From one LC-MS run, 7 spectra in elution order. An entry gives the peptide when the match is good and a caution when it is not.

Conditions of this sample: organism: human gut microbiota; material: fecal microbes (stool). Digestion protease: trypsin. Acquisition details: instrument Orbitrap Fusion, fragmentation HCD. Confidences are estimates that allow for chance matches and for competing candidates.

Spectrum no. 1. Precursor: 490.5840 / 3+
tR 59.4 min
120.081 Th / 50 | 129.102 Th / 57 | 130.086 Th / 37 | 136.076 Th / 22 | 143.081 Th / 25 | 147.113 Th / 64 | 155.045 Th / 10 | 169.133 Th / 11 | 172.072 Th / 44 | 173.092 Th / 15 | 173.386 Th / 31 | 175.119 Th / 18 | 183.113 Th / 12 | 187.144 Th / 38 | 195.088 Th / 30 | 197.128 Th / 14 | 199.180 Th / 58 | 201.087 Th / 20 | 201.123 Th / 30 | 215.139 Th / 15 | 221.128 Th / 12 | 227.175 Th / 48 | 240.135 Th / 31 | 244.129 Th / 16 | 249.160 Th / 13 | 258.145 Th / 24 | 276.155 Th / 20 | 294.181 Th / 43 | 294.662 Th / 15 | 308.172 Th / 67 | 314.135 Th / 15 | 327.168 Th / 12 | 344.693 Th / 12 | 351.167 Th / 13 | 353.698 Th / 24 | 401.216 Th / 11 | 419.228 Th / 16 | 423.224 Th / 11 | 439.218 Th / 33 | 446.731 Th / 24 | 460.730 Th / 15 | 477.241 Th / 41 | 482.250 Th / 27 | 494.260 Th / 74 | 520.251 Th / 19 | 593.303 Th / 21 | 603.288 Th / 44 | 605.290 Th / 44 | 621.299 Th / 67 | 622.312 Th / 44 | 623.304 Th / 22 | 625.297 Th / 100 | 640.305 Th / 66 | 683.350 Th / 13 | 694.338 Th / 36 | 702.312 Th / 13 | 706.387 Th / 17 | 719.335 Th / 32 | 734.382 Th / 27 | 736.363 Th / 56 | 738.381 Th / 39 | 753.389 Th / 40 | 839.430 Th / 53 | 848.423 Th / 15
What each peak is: 494.26 (y4); 308.17 (b3); 621.30 (b6); 147.11 (y1); 129.10 (y1-18); 736.36 (y6); 120.08 (Imm-F); 603.29 (b6-18); 605.29 (y5-17); 294.18 (y2); 130.09 (y1-17); 719.34 (y6-17); 734.38 (b7); 593.30 (a6); 520.25 (b5); 706.39 (a7); 419.23 (y3-18); 314.14 (int(PDT)); 848.42 (b8)
Best candidate: LGHPDTLNQGE[+14.0157]FK
Match confidence: 85%
Also possible: none close
Neutral mass: 1468.730 Da
Order not shown by the fragments: L1-H3, P4-D5, G10-E11

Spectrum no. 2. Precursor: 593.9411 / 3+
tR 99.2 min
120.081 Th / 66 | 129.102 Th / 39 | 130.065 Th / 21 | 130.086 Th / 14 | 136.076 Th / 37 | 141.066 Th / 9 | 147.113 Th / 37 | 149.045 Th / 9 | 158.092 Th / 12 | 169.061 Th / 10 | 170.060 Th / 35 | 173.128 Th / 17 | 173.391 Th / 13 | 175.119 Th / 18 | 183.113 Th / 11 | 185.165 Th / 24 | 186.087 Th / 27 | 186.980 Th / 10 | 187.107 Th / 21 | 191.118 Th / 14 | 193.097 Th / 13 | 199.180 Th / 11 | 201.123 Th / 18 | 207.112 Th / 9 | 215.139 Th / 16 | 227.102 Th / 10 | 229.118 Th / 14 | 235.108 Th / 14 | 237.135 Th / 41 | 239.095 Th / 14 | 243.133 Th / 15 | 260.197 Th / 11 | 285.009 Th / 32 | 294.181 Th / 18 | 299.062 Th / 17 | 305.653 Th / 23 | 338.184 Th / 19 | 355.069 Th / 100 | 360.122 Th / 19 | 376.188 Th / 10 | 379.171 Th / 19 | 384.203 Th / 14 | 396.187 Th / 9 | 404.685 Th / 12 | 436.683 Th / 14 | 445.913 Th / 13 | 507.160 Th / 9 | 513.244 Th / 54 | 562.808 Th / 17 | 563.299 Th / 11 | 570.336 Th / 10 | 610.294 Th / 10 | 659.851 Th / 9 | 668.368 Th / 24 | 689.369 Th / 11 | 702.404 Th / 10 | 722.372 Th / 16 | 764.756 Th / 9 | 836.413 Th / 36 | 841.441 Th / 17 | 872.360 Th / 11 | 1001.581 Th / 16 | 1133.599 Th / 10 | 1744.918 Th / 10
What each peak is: 120.08 (Imm-F); 513.24 (b4); 237.14 (b2); 129.10 (y1-18); 147.11 (y1); 836.41 (y7); 305.65 (b5^2); 360.12 (int(PM[+15.9949]D)); 379.17 (b6^2); 294.18 (y2); 722.37 (y6); 130.09 (y1-17); 384.20 (b3); 436.68 (b7^2); 872.36 (b7); 610.29 (b5)
Best candidate: VHFEPM[+15.9949]DANGEELFK via the M+1 peak
Match confidence: 99%
Also possible: none close
Neutral mass: 1778.801 Da (M+1 peak)
Order not shown by the fragments: V1-H2, G10-L13

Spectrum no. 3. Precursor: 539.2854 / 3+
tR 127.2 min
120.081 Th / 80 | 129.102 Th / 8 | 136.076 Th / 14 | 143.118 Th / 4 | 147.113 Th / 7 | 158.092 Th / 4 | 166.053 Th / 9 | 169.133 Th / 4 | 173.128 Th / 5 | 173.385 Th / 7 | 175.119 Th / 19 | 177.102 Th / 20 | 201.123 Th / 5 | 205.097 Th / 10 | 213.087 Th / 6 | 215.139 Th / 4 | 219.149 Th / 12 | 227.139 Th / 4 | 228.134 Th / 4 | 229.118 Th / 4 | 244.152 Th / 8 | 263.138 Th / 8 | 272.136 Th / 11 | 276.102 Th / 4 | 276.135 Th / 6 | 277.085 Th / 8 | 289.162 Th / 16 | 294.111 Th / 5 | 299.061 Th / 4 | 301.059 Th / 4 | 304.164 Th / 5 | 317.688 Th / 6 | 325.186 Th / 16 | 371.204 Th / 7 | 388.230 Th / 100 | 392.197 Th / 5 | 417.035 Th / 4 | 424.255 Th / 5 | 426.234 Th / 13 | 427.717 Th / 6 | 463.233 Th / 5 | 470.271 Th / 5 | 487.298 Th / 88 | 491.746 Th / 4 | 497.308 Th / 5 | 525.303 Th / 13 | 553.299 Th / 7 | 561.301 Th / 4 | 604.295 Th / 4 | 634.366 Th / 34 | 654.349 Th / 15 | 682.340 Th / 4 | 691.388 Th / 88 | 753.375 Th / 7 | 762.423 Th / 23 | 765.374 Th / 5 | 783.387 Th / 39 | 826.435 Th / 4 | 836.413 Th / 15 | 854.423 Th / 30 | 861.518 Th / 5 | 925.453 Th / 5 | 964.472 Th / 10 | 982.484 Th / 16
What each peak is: 388.23 (y3); 691.39 (y6); 487.30 (y4); 120.08 (Imm-F); 634.37 (y5); 854.42 (b8); 762.42 (y7); 177.10 (int(GF-28)); 175.12 (y1); 289.16 (y2); 325.19 (int(PVQ)); 982.48 (b10); 836.41 (b8-18); 654.35 (b6); 525.30 (b5); 426.23 (b4); 272.14 (y2-17); 205.10 (int(GF)); 964.47 (b10-18); 244.15 (y4^2); 371.20 (y3-17); 553.30 (int(PVQVE)); 276.14 (int(AGF)); 317.69 (y5^2); 424.26 (int(PVQV)); 304.16 (int(GFV)); 201.12 (int(VE-28)); 470.27 (y4-17); 497.31 (a5); 228.13 (int(VQ)); 826.44 (a8); 229.12 (int(VE)); 158.09 (y1-17)
Best candidate: TPVQVEE[+14.0157]GAGFVVNR
Match confidence: 60%
Also possible: TPVQVE[+14.0157]EGAGFVVNR [10%]
Positional isomers that this scan does not fully resolve.
Neutral mass: 1614.834 Da

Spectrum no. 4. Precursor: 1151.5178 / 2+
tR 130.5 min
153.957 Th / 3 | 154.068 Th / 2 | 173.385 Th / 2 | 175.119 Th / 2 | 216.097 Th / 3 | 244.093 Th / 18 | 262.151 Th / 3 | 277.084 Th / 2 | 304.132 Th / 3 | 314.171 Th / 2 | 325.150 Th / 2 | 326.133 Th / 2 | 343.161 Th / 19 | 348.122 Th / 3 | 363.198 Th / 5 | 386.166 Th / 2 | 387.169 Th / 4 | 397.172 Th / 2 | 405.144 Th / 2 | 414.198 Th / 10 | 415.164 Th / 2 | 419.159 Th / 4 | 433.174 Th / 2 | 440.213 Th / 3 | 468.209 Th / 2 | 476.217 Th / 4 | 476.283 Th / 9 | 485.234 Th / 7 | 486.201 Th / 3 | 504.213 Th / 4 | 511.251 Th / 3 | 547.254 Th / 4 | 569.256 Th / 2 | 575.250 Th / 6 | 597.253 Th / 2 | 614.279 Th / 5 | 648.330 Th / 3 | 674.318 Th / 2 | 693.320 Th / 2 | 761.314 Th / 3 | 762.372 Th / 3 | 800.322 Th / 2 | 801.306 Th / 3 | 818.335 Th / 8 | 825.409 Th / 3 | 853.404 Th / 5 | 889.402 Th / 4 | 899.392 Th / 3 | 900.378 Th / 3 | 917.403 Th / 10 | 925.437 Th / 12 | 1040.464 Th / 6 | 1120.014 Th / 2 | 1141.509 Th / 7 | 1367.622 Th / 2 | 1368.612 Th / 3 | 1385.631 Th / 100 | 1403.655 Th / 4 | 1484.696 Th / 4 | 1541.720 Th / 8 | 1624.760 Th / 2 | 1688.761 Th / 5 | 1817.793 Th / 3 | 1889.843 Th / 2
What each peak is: 575.25 (b5); 547.25 (a5); 674.32 (b6); 1889.84 (y16)
Best candidate: AENPYVDFTYMLGSVGC[+57.0215]YSK via the M+1 peak
Match confidence: 55%
Also possible: none close
Neutral mass: 2301.021 Da (M+1 peak)

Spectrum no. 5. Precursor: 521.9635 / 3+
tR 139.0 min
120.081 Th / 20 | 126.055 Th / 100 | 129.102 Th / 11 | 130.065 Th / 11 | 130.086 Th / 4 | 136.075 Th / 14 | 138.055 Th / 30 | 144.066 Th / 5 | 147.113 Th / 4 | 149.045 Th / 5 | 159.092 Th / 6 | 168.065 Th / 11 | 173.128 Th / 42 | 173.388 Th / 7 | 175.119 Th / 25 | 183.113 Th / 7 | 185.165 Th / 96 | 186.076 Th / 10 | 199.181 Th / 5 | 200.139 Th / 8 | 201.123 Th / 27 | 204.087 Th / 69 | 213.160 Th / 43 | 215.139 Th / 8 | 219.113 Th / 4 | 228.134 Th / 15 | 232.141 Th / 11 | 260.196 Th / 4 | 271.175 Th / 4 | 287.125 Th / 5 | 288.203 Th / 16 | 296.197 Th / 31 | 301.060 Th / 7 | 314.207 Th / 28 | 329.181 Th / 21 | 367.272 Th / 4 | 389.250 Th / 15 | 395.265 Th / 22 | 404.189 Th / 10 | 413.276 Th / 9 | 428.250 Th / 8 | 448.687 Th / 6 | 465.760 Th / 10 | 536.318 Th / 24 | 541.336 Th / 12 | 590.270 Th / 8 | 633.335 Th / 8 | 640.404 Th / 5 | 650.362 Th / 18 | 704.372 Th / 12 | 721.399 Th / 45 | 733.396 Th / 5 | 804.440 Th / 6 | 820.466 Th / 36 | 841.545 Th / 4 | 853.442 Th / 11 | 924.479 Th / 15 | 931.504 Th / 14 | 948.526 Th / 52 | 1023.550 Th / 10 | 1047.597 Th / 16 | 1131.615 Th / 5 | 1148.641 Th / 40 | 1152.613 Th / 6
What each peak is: none made
Best candidate: no confident match
Neutral mass: 1562.869 Da

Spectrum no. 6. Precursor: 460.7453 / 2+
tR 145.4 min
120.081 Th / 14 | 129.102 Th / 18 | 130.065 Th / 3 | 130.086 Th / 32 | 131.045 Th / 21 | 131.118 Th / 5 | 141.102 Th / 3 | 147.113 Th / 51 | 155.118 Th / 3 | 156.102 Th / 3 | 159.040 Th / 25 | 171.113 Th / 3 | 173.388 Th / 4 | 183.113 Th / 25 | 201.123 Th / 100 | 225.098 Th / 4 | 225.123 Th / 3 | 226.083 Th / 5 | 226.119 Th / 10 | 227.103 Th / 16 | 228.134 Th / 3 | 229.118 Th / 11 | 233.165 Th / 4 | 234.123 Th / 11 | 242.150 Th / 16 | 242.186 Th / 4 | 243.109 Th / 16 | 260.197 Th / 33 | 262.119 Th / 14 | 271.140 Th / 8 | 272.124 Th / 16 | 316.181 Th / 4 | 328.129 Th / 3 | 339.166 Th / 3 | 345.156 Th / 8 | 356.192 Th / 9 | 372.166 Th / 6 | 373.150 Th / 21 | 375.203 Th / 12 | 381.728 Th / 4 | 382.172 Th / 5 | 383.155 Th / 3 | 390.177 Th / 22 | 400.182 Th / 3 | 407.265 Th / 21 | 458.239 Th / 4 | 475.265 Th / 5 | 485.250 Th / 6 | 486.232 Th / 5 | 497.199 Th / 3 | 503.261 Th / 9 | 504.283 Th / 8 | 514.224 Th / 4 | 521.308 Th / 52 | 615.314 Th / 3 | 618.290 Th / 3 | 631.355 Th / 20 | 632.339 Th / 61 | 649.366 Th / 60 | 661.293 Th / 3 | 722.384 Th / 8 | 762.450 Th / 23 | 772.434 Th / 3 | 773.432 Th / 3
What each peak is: 632.34 (y5-17); 649.37 (y5); 521.31 (y4); 147.11 (y1); 260.20 (y2); 130.09 (y1-17); 159.04 (b1); 762.45 (y6); 390.18 (int(QNF)); 407.27 (y3); 131.05 (a1); 129.10 (y1-18); 272.12 (b2); 242.15 (int(LQ)); 243.11 (int(QN)); 262.12 (int(NF)); 120.08 (Imm-F); 375.20 (int(NFL)); 234.12 (int(NF-28)); 503.26 (int(LQNF)); 356.19 (int(LQN)); 504.28 (y4-17); 486.23 (a4); 382.17 (b3-18); 242.19 (y2-18); 381.73 (y6^2); 514.22 (b4); 497.20 (b4-17); 383.16 (b3-17); 661.29 (b5); 400.18 (b3)
Best candidate: [+43.0058]-DLQNFLK
Match confidence: 90%
Also possible: none close
Neutral mass: 919.476 Da
Order not shown by the fragments: none

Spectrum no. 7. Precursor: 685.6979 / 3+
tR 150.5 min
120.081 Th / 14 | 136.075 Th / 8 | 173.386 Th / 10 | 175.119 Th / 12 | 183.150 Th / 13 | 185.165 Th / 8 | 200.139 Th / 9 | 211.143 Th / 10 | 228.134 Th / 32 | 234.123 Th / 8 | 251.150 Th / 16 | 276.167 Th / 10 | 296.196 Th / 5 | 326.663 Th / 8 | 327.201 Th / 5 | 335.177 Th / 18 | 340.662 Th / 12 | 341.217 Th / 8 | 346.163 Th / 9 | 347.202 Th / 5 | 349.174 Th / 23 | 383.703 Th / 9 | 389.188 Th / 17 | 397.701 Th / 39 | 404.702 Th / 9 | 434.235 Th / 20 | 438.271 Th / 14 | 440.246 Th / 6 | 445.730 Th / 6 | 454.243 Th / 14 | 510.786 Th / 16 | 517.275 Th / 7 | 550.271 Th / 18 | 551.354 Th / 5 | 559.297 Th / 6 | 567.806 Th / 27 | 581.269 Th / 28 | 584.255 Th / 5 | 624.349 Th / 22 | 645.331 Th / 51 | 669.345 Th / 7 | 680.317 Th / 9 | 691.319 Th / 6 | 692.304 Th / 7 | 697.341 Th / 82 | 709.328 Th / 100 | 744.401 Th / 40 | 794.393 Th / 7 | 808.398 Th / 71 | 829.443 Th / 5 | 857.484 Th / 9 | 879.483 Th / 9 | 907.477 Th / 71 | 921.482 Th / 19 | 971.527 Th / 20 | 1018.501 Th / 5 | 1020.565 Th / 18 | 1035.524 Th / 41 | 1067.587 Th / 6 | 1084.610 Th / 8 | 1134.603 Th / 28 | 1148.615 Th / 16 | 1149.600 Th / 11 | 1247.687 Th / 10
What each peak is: none made
Best candidate: unassigned
Neutral mass: 2054.072 Da